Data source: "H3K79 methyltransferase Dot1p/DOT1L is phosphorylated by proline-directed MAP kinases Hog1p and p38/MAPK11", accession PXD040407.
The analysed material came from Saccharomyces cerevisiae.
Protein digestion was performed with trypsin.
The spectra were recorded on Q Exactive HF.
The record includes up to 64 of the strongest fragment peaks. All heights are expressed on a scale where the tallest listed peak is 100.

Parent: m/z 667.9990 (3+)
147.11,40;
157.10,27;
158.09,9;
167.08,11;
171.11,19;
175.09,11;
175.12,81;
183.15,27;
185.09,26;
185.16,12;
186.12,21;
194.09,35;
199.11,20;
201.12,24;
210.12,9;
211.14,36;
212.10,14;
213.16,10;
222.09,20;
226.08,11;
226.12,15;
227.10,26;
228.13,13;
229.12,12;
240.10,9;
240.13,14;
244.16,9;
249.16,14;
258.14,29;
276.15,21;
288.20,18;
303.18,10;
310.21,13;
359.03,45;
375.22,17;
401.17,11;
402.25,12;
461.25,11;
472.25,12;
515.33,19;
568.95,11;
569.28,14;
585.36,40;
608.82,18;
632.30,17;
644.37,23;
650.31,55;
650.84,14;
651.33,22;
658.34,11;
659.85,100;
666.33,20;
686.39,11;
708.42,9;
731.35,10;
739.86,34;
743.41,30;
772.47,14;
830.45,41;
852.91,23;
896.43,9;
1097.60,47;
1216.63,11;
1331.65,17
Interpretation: IPSPEFN(+0.98)SNNEKELVQR, 99%
Chemical formula: C86H136N24O31; Theoretical neutral mass: 2000.9803 Da; Precursor mass error: -2.6 ppm; Share of listed intensity explained: 29%; Source protein: Increased sodium tolerance protein 2 (IST2, P38250); Measured neutral mass: 2000.975 Da; Residues the ladder does not order: I1-P2, P4-E5, S8-E11
Fragment ions:
158.09	y(1)-17
175.12	y(1)
183.15	a(2)
211.14	b(2)
303.18	y(2)
402.25	y(3)
515.33	y(4)
568.95	y(14)^3
569.28	y(14)^3 iso1
608.82	y(10)^2
644.37	y(5)
666.33	y(11)^2
731.35	y(12)-17^2
739.86	y(12)^2
772.47	y(6)
852.91	y(14)^2
896.43	y(15)^2
1216.63	y(10)
1331.65	y(11)